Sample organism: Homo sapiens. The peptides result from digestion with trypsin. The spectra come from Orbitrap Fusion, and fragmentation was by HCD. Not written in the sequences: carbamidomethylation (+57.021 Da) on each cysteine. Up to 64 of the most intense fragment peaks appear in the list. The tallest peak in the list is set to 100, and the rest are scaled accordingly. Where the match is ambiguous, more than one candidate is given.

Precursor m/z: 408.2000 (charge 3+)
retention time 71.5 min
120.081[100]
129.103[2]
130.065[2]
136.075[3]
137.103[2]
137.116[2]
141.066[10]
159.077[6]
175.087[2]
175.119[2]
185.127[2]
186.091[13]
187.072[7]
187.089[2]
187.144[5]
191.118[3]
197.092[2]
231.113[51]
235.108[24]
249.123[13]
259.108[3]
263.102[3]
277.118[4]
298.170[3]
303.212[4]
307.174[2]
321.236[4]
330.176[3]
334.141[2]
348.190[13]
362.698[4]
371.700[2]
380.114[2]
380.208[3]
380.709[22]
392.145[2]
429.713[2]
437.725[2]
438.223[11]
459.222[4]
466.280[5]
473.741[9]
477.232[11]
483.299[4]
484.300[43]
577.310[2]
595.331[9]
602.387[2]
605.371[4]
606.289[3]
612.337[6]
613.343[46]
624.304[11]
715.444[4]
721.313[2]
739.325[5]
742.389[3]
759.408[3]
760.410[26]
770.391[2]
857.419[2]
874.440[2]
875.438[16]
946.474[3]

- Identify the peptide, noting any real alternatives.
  {"EFADFEYR(+10.01)K(+8.01)": "confident"}

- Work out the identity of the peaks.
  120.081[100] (Imm-F)
129.103[2] (?)
130.065[2] (?)
136.075[3] (Imm-Y)
137.103[2] (?)
137.116[2] (y1-H2O)
141.066[10] (?)
159.077[6] (int AD-CO)
175.087[2] (?)
175.119[2] (?)
185.127[2] (?)
186.091[13] (?)
187.072[7] (int AD)
187.089[2] (?)
187.144[5] (?)
191.118[3] (?)
197.092[2] (?)
231.113[51] (?)
235.108[24] (int DF-CO)
249.123[13] (a2)
259.108[3] (b2-H2O)
263.102[3] (int DF)
277.118[4] (b2)
298.170[3] (y4-H2O 2+)
303.212[4] (?)
307.174[2] (y4 2+)
321.236[4] (y2)
330.176[3] (?)
334.141[2] (int FAD)
348.190[13] (?)
362.698[4] (?)
371.700[2] (y5-H2O 2+)
380.114[2] (?)
380.208[3] (?)
380.709[22] (y5 2+)
392.145[2] (int DFE)
429.713[2] (y6-NH3 2+)
437.725[2] (?)
438.223[11] (y6 2+)
459.222[4] (int EYR(+10.01))
466.280[5] (?)
473.741[9] (y7 2+)
477.232[11] (?)
483.299[4] (?)
484.300[43] (y3)
577.310[2] (?)
595.331[9] (y4-H2O)
602.387[2] (?)
605.371[4] (?)
606.289[3] (int FEYR(+10.01))
612.337[6] (?)
613.343[46] (y4)
624.304[11] (?)
715.444[4] (?)
721.313[2] (?)
739.325[5] (?)
742.389[3] (?)
759.408[3] (?)
760.410[26] (y5)
770.391[2] (?)
857.419[2] (y6-H2O)
874.440[2] (?)
875.438[16] (y6)
946.474[3] (y7)

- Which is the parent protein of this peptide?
  Protein LSM14 homolog A (LSM14A, Q8ND56), residues 449 to 457.